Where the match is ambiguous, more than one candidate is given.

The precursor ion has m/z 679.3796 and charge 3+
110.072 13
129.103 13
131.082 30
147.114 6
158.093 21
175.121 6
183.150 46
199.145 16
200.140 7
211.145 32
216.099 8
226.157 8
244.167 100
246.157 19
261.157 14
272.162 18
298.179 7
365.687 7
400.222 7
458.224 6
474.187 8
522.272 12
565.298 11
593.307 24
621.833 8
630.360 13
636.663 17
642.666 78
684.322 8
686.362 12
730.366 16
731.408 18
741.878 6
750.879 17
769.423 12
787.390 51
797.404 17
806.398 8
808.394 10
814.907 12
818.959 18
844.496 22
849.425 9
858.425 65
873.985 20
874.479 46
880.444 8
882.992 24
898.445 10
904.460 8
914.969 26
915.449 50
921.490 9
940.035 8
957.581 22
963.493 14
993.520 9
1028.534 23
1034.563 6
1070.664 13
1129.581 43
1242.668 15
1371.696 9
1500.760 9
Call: (cam)-TIQVENSHLILTGAGALNK (low)
Neutral mass: 2035.117 Da
Fragment annotation: 147.11 -> y1, 261.16 -> y2, 131.08 -> y2(2+), 630.36 -> y7, 731.41 -> y8, 844.50 -> y9, 957.58 -> y10, 1070.66 -> y11, 769.42 -> y15(2+), 818.96 -> y16(2+), 882.99 -> y17(2+), 272.16 -> b2, 400.22 -> b3, 129.10 -> y1-18, 873.99 -> y17-18(2+), 874.48 -> y17-17(2+), 244.17 -> a2, 110.07 -> imm(H)

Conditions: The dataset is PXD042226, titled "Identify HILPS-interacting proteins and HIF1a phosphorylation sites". Derived from Homo sapiens. Recorded for this sample: material: RNA pull-down eluate; treatment: bait: biotinylated sense HILPS RNA. Proteins were subjected to digestion with trypsin. The spectra come from Q Exactive, and fragmentation was by HCD.